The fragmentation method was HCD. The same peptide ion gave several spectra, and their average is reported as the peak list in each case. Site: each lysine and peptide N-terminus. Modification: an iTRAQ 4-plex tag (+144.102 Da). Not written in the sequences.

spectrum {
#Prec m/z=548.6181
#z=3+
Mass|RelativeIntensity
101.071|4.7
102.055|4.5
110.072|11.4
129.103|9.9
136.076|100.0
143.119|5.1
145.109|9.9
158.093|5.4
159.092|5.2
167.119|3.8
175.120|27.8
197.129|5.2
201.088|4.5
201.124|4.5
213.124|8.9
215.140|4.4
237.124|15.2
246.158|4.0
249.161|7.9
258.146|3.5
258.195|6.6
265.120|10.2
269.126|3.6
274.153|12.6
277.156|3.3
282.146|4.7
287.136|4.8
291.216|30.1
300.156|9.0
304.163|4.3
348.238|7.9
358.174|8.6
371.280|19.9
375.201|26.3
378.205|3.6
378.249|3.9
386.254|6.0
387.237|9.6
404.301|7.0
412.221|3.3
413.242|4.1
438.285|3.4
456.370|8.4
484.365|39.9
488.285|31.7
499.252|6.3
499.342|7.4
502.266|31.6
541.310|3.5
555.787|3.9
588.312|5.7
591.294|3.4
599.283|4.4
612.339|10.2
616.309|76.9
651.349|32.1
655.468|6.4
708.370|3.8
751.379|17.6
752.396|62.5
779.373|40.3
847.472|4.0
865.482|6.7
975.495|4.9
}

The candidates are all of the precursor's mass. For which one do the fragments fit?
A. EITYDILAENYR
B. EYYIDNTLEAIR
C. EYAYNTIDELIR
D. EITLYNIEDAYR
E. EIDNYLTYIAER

E: EIDNYLTYIAER.

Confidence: very strong
Peak labels: 102.055 = immonium E; 136.076 = immonium Y; 145.109 = cleaved tag; 158.093 = y1-NH3; 175.120 = y1; 197.129 = int LT-H2O; 201.088 = int AE; 215.140 = int LT; 237.124 = int TY-CO; 246.158 = a1; 249.161 = int YL-CO; 265.120 = int TY; 274.153 = b1; 277.156 = int YL; 287.136 = y2-NH3; 304.163 = y2; 358.174 = y3-NH3; 375.201 = y3; 378.205 = int YLT; 387.237 = b2; 488.285 = y4; 502.266 = b3; 588.312 = a4; 599.283 = b4-NH3; 616.309 = b4; 651.349 = y5; 751.379 = a5; 752.396 = y6; 779.373 = b5; 847.472 = y7-H2O; 865.482 = y7; 975.495 = b7-H2O